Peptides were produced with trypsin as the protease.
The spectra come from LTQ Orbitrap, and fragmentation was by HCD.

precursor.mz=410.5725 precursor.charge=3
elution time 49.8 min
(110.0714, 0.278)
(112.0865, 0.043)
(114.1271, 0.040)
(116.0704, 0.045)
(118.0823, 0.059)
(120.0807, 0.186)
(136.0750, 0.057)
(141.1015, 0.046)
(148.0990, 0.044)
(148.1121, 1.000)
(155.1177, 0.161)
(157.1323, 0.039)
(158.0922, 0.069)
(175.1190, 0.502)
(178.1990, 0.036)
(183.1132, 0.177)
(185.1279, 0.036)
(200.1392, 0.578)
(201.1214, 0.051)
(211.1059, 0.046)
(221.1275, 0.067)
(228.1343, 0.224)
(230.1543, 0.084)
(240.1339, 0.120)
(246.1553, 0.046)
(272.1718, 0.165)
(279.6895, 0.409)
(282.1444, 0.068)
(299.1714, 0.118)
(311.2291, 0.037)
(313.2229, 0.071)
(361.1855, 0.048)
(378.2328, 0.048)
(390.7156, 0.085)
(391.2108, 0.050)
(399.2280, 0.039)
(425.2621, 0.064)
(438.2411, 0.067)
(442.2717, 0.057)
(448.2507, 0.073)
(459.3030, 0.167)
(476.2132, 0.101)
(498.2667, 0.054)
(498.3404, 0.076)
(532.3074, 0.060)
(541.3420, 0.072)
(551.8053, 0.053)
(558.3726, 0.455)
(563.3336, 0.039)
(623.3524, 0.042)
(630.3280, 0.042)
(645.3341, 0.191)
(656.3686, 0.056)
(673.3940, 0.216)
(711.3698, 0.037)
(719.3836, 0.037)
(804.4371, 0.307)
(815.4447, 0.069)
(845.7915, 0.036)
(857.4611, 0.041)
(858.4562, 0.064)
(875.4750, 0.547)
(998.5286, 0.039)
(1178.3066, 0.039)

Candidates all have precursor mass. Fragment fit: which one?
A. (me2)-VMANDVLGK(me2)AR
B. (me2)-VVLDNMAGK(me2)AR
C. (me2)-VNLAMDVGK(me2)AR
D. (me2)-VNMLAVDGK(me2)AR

C
b and y ions matched in the spectrum: 5 for A, 5 for B, 11 for C and 7 for D.

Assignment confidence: good
Matched peaks:
875.48: y8
175.12: y1
558.37: y5
279.69: y5++
804.44: y7
673.39: y6
459.30: y4
299.17: internal NLA
230.15: y4++
541.34: y5-NH3
313.22: internal VGK(me2)
158.09: y1-NH3
438.24: y8++
858.46: y8-NH3
442.27: y4-NH3
656.37: y6-NH3
551.81: y10++
246.16: y2
112.09: R-NH3 immonium
857.46: y8-H2O